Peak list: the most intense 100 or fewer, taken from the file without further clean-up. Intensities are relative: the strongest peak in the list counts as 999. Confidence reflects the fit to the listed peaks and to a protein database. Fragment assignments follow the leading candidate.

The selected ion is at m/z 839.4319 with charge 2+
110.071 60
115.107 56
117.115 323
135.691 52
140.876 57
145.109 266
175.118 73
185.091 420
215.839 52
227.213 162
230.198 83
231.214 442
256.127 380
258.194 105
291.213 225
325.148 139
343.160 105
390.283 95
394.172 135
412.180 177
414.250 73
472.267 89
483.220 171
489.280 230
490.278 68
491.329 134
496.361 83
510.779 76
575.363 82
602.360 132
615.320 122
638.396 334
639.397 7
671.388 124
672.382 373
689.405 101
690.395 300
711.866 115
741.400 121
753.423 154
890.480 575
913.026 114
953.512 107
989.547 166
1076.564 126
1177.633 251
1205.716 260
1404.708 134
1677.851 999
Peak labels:
291.213,y1
390.283,y2
491.329,y3
638.396,y4
753.423,y5
890.480,y6
989.547,y7
1177.633,y9
711.866,y12++
185.091,b2
256.127,b3
343.160,b4
1404.708,y12-H2O
325.148,b4-H2O
412.180,b5-H2O
483.220,b6-H2O
1677.851,precursor
110.071,imm(H)
145.109,whole tag
115.107,reporter
117.115,reporter
639.397,y4 M+1
Proposed peptide: [Acetyl]-AAASSATSVHDFTVK[iTRAQ4plex]
How sure: 0.99
Mass error: +0.1 ppm; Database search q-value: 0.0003; Measured neutral mass: 1676.849 Da; Order taken from the database: A1-A2, S5-A6, T7-S8

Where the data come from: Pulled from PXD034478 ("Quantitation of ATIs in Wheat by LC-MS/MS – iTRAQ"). Species listed for the study: Triticum aestivum and Triticum turgidum subsp. durum. Enzyme: trypsin. The mass spectrometer was Q Exactive HF.